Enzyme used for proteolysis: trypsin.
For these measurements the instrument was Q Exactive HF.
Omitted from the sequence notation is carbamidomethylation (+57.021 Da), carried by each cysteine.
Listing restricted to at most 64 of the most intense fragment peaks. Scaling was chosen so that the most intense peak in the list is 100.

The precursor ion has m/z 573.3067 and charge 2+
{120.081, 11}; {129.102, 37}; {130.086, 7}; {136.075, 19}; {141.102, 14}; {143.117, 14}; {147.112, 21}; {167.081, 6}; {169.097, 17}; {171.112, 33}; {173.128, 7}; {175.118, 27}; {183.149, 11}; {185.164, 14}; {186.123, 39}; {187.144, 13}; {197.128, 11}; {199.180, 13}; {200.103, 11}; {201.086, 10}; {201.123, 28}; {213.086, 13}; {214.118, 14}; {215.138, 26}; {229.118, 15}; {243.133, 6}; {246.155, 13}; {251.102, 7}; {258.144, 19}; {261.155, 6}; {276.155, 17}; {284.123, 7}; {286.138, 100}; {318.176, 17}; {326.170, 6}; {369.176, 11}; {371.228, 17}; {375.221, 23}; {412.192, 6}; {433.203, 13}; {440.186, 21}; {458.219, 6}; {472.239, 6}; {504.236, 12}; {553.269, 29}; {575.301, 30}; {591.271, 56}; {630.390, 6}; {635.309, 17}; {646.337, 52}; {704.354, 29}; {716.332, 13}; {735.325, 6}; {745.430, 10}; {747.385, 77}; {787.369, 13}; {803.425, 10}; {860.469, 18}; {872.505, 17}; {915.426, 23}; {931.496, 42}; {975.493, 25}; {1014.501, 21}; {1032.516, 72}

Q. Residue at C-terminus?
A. Lysine (K)

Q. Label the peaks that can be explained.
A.
- 147.112: y1+
- 276.155: y2+
- 375.221: y3+
- 575.301: y5+
- 646.337: y6+
- 747.385: y7+
- 860.469: y8+
- 975.493: y9+
- 1032.516: y10+
- 171.112: b2+
- 286.138: b3+
- 129.102: y1-H2O+
- 130.086: y1-NH3+
- 1014.501: y10-H2O+
- 143.117: a2+
- 258.144: a3+
- 187.144: internal LT-CO
- 197.128: internal LT-H2O
- 201.086: internal AE
- 201.123: internal DL-CO
- 215.138: internal LT
- 229.118: internal DL

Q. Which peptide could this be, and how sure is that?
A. IGDLTAAEVEK
P(correct): 99%
Probably co-isolated: SSQHIYAQVISADGNK, charge 3, m/z 573.29; its peaks: y2+ 261.155, y3+ 318.176, y4+ 433.203, b4+ 440.186, y5+ 504.236, b5+ 553.269, y6+ 591.271, y7+ 704.354, b6+ 716.332, b7+ 787.369, y8+ 803.425, b8+ 915.426